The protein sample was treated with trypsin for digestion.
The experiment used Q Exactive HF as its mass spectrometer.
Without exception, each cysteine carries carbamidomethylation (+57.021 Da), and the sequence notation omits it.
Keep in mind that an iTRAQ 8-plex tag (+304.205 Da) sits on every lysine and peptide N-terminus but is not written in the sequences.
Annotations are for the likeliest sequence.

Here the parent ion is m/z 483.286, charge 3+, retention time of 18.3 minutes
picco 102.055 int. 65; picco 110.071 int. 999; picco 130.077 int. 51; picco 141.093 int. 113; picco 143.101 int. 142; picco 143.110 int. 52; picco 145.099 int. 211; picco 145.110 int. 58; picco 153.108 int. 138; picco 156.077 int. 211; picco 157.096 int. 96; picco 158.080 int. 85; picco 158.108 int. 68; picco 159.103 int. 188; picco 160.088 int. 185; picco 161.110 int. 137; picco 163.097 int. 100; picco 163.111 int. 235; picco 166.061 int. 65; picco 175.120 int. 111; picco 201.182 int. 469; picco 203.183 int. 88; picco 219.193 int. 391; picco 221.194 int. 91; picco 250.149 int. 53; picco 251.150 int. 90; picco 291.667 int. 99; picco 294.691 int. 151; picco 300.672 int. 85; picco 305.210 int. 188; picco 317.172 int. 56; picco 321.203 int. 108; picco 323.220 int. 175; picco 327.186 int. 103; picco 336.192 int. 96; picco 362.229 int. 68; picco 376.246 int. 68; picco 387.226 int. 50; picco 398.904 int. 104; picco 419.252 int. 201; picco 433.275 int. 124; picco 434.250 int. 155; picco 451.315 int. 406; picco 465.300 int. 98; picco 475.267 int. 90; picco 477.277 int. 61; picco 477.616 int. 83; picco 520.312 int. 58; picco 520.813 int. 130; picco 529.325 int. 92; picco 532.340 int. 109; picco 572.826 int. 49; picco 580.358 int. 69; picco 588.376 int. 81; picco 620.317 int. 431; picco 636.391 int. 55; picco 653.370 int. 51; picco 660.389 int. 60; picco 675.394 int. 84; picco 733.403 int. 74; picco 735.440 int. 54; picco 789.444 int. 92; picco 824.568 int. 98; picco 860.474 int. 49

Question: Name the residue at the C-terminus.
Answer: Lysine, written K.

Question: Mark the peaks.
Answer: 451.315 [y1 +K]; 588.376 [y2 +H]; 294.691 [y2 2+]; 419.252 [b1 +N]; 532.340 [b2 +I]; 660.389 [b3 +Q]; 789.444 [b4 +E]; 860.474 [b5 +A]; 477.277 [p-H2O 3+]; 477.616 [p-NH3 3+]; 102.055 [Imm-E]; 110.071 [Imm-H]; 305.210 [tag ion]

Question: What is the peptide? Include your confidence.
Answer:
#1 NIQEAHK [high]